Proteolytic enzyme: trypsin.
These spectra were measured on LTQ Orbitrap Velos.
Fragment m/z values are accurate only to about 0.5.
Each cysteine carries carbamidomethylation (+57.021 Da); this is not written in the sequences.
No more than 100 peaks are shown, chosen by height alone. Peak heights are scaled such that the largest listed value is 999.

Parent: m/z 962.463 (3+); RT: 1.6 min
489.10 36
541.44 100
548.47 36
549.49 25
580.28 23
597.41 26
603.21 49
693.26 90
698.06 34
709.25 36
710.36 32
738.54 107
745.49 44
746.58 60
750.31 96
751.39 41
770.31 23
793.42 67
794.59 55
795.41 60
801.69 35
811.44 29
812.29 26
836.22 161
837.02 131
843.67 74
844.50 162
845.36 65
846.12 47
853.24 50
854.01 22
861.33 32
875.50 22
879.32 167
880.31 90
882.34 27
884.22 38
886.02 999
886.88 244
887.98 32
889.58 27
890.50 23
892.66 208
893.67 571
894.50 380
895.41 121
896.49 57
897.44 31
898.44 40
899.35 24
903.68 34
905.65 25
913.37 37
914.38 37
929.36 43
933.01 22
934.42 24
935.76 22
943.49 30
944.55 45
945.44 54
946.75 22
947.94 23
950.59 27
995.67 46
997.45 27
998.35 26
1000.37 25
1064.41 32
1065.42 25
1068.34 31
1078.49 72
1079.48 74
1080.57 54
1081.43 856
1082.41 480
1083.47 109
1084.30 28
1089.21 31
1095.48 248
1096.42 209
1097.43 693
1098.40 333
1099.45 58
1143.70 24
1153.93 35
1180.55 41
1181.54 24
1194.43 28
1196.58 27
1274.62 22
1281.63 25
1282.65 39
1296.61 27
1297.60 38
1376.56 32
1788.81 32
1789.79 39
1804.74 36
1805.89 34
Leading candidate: no confident match